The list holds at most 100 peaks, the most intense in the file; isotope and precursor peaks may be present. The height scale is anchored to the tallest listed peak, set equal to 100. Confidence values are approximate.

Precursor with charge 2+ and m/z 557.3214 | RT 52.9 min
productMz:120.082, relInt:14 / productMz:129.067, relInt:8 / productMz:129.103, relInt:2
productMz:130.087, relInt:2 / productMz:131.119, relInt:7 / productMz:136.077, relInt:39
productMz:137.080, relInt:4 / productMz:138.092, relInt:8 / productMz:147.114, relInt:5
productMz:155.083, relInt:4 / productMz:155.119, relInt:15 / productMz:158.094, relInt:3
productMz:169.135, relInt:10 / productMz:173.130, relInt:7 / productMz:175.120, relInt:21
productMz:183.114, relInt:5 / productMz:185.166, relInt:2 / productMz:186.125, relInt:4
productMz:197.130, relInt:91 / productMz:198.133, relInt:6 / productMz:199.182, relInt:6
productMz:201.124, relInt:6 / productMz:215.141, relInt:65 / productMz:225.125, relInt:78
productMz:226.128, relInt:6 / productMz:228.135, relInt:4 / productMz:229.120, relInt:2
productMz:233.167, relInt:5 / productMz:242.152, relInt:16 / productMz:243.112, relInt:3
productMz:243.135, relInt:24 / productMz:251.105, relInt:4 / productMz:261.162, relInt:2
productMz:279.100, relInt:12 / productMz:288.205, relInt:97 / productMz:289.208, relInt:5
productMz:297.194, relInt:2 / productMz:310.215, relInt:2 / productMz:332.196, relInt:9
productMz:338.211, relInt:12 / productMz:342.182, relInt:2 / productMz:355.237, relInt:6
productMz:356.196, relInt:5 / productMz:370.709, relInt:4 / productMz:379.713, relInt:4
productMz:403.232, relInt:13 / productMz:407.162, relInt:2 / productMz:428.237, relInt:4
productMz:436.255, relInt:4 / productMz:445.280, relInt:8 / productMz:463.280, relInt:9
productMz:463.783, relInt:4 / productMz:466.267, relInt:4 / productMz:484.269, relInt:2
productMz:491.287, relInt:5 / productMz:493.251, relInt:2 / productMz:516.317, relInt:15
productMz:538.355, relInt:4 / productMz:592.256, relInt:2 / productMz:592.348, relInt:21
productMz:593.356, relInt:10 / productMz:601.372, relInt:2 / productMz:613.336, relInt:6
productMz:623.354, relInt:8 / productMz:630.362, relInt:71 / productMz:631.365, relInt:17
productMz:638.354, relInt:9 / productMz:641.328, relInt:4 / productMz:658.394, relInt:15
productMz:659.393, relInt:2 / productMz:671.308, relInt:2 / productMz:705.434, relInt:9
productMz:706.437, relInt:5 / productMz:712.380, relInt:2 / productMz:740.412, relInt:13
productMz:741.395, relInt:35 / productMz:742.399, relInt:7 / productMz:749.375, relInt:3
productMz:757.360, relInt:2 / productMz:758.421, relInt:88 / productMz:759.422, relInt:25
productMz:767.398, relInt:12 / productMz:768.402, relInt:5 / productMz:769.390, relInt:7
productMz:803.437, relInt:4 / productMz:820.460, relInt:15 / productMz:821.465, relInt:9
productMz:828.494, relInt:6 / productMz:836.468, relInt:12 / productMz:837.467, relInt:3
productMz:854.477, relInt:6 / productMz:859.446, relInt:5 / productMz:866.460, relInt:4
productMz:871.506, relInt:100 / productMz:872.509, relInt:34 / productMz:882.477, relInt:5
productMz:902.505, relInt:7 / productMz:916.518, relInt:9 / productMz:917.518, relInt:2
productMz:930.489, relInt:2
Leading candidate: (ac)-SILQNLDLR, 99%
Modified residues: acetylation on the N-terminus | Backbone bonds with an ion: 7 of 8 | Protein's organism: Homo sapiens | Residues whose order the peaks leave open: S1-I2
Interpreted peaks: 175.12 [y1], 288.21 [y2], 403.23 [y3], 516.32 [y4], 630.36 [y5], 758.42 [y6], 379.71 [y6++], 871.51 [y7], 436.26 [y7++], 243.14 [b2], 158.09 [y1-NH3], 613.34 [y5-NH3], 740.41 [y6-H2O], 741.40 [y6-NH3], 370.71 [y6-H2O++], 854.48 [y7-NH3], 225.13 [b2-H2O], 338.21 [b3-H2O], 466.27 [b4-H2O], 215.14 [a2], 201.12 [LD-CO internal], 228.14 [NL internal], 229.12 [LD internal], 242.15 [LQ internal], 243.11 [QN internal], 355.24 [ILQ internal], 356.20 [LQN internal], 226.13 [b2-H2O iso1], 289.21 [y2 iso1], 631.37 [y5 iso1], 742.40 [y6-NH3 iso1], 759.42 [y6 iso1], 872.51 [y7 iso1]

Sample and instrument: Organism: Homo sapiens. Digested with trypsin. Precursors were fragmented using HCD.